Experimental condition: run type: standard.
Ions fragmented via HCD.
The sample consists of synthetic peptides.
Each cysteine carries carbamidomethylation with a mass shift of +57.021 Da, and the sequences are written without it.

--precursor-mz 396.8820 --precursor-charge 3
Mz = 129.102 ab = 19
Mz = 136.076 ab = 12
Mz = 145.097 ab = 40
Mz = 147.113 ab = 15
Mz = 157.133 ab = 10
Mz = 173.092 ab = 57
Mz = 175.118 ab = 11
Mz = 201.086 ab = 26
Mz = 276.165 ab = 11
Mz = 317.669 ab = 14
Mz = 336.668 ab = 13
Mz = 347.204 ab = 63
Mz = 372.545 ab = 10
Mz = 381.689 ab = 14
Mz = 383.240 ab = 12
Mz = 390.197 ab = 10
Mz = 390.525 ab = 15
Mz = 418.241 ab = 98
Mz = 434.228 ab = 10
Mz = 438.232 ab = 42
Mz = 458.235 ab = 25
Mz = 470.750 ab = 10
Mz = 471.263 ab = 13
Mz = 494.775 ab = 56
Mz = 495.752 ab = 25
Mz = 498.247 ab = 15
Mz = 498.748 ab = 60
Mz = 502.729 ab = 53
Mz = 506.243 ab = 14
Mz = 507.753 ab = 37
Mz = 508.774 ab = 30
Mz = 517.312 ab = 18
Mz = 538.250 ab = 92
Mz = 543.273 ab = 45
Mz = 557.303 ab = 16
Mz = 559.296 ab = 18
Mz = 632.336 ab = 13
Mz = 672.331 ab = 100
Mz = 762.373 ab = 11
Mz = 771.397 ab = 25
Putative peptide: ARTEVDVAATR
Assignment confidence: 98%
Modified residues: none
Elemental formula: C48H85N17O18
Residues whose order the peaks leave open: R2-E4
Assigned peaks:
175.118	y1
276.165	y2
336.668	b6^2
347.204	y3
418.241	y4
458.235	b4
517.312	y5
557.303	b5
559.296	y10^2
632.336	y6
672.331	b6
771.397	b7